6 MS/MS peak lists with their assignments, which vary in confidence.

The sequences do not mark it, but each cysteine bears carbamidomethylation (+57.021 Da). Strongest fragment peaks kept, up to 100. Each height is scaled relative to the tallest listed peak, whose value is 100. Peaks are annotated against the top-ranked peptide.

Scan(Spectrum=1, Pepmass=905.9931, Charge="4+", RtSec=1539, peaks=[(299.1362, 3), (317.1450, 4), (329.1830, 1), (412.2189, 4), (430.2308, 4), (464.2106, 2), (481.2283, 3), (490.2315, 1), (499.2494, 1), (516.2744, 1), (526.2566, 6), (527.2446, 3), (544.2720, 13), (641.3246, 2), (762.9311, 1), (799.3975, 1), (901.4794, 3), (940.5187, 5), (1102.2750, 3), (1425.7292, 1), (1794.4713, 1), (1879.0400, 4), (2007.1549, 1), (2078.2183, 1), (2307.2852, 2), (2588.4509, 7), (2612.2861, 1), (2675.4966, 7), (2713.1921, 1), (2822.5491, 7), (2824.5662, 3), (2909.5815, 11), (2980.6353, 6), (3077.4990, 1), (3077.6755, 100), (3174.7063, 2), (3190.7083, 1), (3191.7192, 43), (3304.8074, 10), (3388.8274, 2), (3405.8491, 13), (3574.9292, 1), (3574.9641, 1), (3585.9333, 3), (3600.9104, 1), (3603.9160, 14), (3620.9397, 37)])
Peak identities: {"762.93": "y13 2+", "1879.04": "y16", "2007.15": "y17", "2307.29": "y20", "2588.45": "y23", "2675.50": "y24", "2822.55": "y25", "2909.58": "y26", "2980.64": "y27", "3077.68": "y28", "3191.72": "y29", "3304.81": "y30", "1102.28": "y30 3+", "3405.85": "y31", "317.15": "b3", "430.23": "b4", "544.27": "b5", "641.32": "b6", "799.40": "b8", "3174.71": "y29-NH3", "3388.83": "y31-NH3", "299.14": "b3-H2O", "412.22": "b4-H2O", "526.26": "b5-H2O", "527.24": "b5-NH3", "516.27": "a5", "901.48": "p-H2O 4+", "3620.94": "p", "329.18": "internal TLN", "490.23": "internal PASFS"}
What it could be:
- SQTLNPASFSPLATQAKPEKPSTLQRPQETVIR - probable
Mass error: +3.1 ppm
Species: Mus musculus

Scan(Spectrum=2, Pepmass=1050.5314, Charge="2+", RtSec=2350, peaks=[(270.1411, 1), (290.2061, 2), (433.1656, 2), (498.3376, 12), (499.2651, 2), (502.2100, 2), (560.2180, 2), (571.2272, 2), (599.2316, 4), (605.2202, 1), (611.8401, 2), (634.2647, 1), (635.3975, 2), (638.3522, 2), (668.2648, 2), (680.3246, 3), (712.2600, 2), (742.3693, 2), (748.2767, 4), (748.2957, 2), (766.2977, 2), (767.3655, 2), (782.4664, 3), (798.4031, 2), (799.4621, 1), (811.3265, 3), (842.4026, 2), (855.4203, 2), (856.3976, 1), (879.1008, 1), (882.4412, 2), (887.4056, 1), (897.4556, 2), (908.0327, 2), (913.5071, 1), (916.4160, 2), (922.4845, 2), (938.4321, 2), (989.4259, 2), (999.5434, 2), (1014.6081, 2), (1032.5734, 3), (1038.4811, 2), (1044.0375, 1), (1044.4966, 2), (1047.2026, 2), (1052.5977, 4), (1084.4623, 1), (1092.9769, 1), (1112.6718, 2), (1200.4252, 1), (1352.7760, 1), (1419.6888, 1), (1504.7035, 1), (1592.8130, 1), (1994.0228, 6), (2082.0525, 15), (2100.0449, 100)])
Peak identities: {"498.34": "y4", "635.40": "y5", "782.47": "y6", "1352.78": "y11", "560.22": "b5", "748.28": "b7", "989.43": "b9", "611.84": "y10-NH3 2+", "599.23": "b6-H2O", "2100.04": "p"}
What it could be:
- ESVEDGMLQLSEFHPLLR - probable
Mass error: +6.0 ppm
Species: Mus musculus

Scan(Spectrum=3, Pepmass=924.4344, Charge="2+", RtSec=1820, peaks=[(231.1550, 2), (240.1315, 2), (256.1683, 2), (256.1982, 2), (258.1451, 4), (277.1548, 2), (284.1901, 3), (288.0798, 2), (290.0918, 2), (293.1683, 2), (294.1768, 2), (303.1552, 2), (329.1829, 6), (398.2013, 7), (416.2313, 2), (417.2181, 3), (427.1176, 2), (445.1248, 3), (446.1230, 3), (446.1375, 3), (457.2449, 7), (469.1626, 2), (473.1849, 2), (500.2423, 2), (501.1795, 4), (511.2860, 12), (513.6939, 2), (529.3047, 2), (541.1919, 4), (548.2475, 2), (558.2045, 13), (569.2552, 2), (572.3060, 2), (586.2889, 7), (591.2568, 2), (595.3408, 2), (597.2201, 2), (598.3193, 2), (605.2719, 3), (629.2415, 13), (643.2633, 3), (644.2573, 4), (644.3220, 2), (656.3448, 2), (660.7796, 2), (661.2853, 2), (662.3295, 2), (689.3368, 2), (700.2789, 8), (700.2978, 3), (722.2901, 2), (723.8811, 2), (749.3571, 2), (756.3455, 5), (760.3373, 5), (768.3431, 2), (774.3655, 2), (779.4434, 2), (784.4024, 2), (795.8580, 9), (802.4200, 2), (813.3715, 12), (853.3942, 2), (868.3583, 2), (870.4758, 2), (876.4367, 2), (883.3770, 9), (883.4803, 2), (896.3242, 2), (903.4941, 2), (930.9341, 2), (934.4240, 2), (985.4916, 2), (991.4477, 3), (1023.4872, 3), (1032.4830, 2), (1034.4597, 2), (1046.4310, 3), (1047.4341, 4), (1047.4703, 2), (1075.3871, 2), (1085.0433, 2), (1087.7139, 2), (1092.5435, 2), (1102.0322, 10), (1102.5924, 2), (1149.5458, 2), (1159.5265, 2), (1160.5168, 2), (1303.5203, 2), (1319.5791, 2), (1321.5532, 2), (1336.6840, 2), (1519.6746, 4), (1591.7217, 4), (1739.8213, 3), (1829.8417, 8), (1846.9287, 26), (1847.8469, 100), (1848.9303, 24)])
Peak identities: {"934.42": "y7", "991.45": "y8", "277.15": "b2", "1847.85": "p"}
What it could be:
- LYFFTQGGNLM[Oxidation]CQPR - uncertain

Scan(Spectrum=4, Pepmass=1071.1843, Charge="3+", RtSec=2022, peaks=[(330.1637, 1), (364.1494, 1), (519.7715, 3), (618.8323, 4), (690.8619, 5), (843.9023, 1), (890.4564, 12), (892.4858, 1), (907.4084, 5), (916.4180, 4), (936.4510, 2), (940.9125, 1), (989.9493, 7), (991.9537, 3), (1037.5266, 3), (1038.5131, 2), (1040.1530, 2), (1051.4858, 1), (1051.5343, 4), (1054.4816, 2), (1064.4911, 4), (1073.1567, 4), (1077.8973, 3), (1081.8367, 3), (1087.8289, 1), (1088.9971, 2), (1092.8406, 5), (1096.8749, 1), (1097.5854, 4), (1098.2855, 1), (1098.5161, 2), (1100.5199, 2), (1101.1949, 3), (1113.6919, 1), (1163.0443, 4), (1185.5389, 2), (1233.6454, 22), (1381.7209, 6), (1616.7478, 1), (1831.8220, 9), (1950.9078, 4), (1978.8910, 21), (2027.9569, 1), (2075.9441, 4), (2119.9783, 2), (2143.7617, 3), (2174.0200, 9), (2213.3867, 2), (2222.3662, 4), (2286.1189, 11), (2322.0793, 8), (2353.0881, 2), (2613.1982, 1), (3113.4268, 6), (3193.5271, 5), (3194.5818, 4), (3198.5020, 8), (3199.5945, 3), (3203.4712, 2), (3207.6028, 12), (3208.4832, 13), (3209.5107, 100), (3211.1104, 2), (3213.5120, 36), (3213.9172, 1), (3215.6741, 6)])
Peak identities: {"890.46": "y8", "1037.53": "y9", "1233.65": "y11", "690.86": "y12 2+", "330.16": "b3", "1831.82": "b17", "916.42": "b17 2+", "1978.89": "b18", "989.95": "b18 2+", "2075.94": "b19", "2322.08": "b21", "907.41": "b17-H2O 2+", "364.15": "internal SEF"}
What it could be:
- SELVSEGRPVETDSESEFPVFPTTLTSDR - uncertain

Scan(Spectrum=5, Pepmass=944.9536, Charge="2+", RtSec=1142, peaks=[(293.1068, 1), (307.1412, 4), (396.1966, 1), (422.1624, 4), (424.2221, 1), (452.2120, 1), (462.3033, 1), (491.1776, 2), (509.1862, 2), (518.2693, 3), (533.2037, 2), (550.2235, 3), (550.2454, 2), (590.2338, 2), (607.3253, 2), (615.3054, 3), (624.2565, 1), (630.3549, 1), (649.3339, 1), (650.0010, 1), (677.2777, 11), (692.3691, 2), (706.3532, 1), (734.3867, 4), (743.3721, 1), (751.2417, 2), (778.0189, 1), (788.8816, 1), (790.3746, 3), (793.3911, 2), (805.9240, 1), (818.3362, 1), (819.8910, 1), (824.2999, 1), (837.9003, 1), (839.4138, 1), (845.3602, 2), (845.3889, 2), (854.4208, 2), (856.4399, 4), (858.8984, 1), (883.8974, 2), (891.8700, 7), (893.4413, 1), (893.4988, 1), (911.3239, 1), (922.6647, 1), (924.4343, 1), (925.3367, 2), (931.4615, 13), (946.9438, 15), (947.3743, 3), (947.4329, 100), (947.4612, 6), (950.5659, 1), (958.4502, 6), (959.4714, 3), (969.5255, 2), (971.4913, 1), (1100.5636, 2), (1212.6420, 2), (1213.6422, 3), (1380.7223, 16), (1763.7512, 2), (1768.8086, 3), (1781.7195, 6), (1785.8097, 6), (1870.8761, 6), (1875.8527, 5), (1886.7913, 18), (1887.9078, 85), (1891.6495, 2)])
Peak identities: {"518.27": "y5", "706.35": "y7", "931.46": "y9", "1212.64": "y12", "1380.72": "y14", "734.39": "y15 2+", "422.16": "b3", "509.19": "b4", "677.28": "b6", "845.36": "b8", "958.45": "b9", "790.37": "y16-NH3 2+", "854.42": "y17-H2O 2+", "491.18": "b4-H2O"}
What it could be:
- YEESPAPALPQTSGASQR - probable
Mass error: -1.9 ppm
Species: Mus musculus

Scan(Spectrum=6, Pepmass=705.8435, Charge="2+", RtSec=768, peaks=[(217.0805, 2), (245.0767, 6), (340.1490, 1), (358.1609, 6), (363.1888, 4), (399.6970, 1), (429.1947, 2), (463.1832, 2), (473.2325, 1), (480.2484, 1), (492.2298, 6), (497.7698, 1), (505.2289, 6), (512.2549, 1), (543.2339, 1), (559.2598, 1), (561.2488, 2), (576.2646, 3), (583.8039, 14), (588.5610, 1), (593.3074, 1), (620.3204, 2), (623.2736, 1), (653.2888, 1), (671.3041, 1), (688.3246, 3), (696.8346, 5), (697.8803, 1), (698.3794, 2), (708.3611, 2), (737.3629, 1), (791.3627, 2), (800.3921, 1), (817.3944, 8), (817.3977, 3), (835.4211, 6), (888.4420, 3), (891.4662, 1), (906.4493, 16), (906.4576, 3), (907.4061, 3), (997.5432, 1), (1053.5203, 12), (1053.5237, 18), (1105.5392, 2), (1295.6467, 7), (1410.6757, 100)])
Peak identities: {"363.19": "y3", "492.23": "y4", "620.32": "y5", "835.42": "y7", "906.45": "y8", "1053.52": "y9", "583.80": "y10 2+", "1295.65": "y11", "245.08": "b2", "358.16": "b3", "505.23": "b4", "576.26": "b5", "791.36": "b7", "817.40": "y7-H2O", "888.44": "y8-H2O", "340.15": "b3-H2O", "559.26": "b10-H2O 2+", "217.08": "a2", "696.83": "p-H2O 2+", "1410.68": "p", "473.23": "internal QSKE"}
What it could be:
- DEIFAQSKESEK - secure
Mass error: +3.5 ppm
Species: Mus musculus

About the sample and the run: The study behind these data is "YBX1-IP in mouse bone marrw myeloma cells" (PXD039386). This one is from Mus musculus. Sample conditions: material: bone marrow myeloma cells; treatment: immunoprecipitation with anti-YBX1 antibody; extract: YBX1 immunoprecipitate, in-gel trypsin digest. Digestion: trypsin. The spectra come from Q Exactive HF, and fragmentation was by CID.